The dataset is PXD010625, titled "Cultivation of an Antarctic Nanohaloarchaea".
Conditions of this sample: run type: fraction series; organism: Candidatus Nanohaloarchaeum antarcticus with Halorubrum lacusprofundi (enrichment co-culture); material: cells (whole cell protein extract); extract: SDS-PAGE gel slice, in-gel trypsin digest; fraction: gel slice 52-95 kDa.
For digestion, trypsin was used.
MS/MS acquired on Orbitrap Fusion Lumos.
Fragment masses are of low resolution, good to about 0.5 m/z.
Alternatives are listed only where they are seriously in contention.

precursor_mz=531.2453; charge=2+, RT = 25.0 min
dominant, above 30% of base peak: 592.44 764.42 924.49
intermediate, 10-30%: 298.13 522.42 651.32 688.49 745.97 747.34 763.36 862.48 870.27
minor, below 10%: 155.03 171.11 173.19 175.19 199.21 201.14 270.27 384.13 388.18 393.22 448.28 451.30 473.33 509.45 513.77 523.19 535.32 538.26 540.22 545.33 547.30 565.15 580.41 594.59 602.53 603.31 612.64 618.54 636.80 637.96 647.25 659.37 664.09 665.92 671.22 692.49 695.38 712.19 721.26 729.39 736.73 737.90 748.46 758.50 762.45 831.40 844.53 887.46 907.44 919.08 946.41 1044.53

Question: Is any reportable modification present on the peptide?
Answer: Yes. Reportable: carbamidomethylation on C2.

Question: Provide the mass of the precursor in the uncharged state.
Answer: 1060.476 Da, calculated as (m/z − 1.00728) × 2.

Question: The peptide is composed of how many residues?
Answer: It contains 8 residues.

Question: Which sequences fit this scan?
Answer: HC(+57.02)LEAFER
Estimated confidence: 99%

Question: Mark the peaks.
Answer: [(175.19, "y(1)"), (451.30, "y(3)"), (651.32, "y(5)"), (764.42, "y(6)"), (924.49, "y(7)"), (298.13, "b(2)"), (540.22, "b(4)"), (758.50, "b(6)"), (887.46, "b(7)"), (747.34, "y(6)-NH3"), (907.44, "y(7)-NH3"), (393.22, "b(3)-H2O"), (748.46, "y(6)-NH3 iso1")]

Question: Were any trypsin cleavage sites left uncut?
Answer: Zero.

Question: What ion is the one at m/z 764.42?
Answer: The ion at m/z 764.42 is y(6), corresponding to the last 6 residues (LEAFER), charge 1+.

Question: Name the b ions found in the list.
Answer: b2, b4, b6 and b7.